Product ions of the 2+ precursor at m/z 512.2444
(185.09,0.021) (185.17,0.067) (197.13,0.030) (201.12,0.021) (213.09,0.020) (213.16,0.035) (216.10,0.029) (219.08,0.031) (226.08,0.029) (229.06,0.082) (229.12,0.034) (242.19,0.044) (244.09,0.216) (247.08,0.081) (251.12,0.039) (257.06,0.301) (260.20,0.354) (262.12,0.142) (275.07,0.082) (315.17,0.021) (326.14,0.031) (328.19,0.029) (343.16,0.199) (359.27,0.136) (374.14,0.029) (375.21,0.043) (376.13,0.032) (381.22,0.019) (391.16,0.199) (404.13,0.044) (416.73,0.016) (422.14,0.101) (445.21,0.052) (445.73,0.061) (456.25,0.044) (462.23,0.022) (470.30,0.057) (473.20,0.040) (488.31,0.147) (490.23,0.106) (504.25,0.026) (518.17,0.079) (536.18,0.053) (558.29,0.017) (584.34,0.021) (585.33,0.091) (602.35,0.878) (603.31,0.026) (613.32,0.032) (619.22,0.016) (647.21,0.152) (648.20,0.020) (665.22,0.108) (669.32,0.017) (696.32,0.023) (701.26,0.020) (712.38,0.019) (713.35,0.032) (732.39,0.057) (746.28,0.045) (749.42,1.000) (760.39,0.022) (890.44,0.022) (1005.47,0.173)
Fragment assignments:
- 260.20: y2
- 359.27: y3
- 488.31: y4
- 602.35: y5
- 749.42: y6
- 375.21: y6^2
- 275.07: b2
- 422.14: b3
- 536.18: b4
- 665.22: b5
- 242.19: y2-18
- 470.30: y4-18
- 584.34: y5-18
- 585.33: y5-17
- 732.39: y6-17
- 257.06: b2-18
- 404.13: b3-18
- 518.17: b4-18
- 647.21: b5-18
- 648.20: b5-17
- 746.28: b6-18
- 247.08: a2
- 185.17: int. VL-28
- 201.12: int. EV-28
- 213.16: int. VL
- 216.10: int. NE-28
- 226.08: int. NE-18
- 229.12: int. EV
- 244.09: int. NE
- 262.12: int. FN
- 343.16: int. NEV
- 391.16: int. FNE
- 456.25: int. NEVL
- 490.23: int. FNEV
Leading candidate: [Formyl]-DMFNEVLK
ID confidence: 70%

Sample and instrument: The sample is from Saccharomyces cerevisiae. The sample: material: affinity pull-down eluate. Protease: trypsin. The mass spectrometer used for acquisition was Orbitrap Fusion Lumos. Fragment peaks have been charge-reduced to 1+ wherever their charge could be determined.